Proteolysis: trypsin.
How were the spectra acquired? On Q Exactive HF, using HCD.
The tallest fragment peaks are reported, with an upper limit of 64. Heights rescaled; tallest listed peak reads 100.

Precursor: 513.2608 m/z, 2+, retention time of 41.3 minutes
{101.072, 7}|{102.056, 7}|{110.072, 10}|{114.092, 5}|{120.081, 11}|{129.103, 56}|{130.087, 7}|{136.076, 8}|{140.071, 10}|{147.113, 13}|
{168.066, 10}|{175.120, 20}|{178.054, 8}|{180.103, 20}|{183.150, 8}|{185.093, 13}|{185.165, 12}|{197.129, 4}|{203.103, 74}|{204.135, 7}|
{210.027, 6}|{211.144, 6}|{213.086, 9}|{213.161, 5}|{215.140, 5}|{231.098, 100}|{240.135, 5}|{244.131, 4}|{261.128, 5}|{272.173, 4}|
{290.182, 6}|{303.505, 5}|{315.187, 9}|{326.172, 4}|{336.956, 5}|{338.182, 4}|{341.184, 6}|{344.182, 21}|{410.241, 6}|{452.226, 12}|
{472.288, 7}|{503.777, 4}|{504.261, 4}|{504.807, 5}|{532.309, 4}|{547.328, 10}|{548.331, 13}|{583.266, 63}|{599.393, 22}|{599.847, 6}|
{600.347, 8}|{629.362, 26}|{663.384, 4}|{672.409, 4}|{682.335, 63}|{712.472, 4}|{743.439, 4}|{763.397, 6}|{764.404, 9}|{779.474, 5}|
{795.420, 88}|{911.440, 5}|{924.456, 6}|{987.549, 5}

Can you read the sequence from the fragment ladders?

The 2+ precursor ion, m/z 513.2608, has neutral mass 1024.507 Da.

Series: y; read from: C-terminus; start: water plus a proton (19.018):
y1 175.120: +156.102 = R
y2 338.182: +163.062 = Y
y3 452.226: +114.044 = N
y4 583.266: +131.040 = M
y5 682.335: +99.069 = V
y6 795.420: +113.085 = L/I
y7 924.456: +129.036 = E
The last y ion falls 101.06 short of MH+, which corresponds to T

Reading from the N-terminal end, the b series starts at a proton (1.007):
b2 231.098: +230.091 = tentatively E + T, or M + V, order unknown
b3 344.182: +113.084 = L/I

So the match is TELVMNYR, and its mass works out to 1024.501 Da. The masses do not tell L from I, so that choice is not read from the ladders.

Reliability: 99%
Fragment matches: imm(E) (102.06) | imm(Y) (136.08) | y1 (175.12) | internal-LV-CO (185.17) | a2 (203.10) | b2-H2O (213.09) | internal-LV (213.16) | b2 (231.10) | b3-H2O (326.17) | y2 (338.18) | b3 (344.18) | y3 (452.23) | y4 (583.27) | y5 (682.34) | y6 (795.42) | y7 (924.46)